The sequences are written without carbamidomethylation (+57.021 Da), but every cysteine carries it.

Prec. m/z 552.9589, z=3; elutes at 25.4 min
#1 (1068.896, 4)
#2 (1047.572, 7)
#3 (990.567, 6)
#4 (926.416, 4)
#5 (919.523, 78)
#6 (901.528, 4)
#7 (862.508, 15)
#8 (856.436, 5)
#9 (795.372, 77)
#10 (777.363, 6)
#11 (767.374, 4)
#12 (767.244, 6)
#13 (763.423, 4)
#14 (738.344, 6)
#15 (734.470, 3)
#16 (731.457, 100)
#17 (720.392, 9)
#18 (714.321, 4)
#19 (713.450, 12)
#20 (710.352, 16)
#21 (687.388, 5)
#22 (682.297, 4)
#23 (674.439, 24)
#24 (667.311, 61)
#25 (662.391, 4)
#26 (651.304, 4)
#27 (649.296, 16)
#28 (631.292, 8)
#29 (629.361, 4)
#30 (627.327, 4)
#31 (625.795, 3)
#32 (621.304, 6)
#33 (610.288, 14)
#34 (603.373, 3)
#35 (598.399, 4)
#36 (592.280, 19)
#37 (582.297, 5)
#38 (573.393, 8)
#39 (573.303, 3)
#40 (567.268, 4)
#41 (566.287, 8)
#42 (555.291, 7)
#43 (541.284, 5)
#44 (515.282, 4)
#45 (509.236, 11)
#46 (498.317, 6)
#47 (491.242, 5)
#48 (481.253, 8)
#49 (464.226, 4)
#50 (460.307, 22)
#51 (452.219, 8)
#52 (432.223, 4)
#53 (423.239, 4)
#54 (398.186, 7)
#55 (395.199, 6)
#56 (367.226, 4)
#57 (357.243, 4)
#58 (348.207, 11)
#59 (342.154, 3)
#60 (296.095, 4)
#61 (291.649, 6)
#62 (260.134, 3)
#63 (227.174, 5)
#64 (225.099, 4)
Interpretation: HSLGGGTGAGMGTLLISK
Reliability: very high
Monoisotopic mass: 1655.8665 Da
Precursor error: -7.0 ppm
Intensity explained: 77%
Cleavages seen: 12 of 17
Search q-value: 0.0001
Protein's organism: Periconia digitata
Peptide ends: one end was not made by the enzyme
Fragment ions: 225.099 (b2); 227.174 (LL internal); 395.199 (b4); 398.186 (b10(2+)); 423.239 (y8-17(2+)); 452.219 (b5); 460.307 (y4); 491.242 (b6-18); 509.236 (b6); 515.282 (y11-18(2+)); 573.393 (y5); 582.297 (a7); 592.280 (b7-18); 610.288 (b7); 649.296 (b8-18); 667.311 (b8); 674.439 (y6); 710.352 (a9); 713.450 (y7-18); 731.457 (y7); 738.344 (b9); 767.374 (a10); 777.363 (b10-18); 795.372 (b10); 862.508 (y8); 901.528 (y9-18); 919.523 (y9); 926.416 (b11); 990.567 (y10); 1047.572 (y11)

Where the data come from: Species sampled: Periconia digitata. Sample details: strain: Y3 (CNCM I-4278); material: mycelium. Protein digestion was performed with trypsin. MS/MS acquired on timsTOF Pro.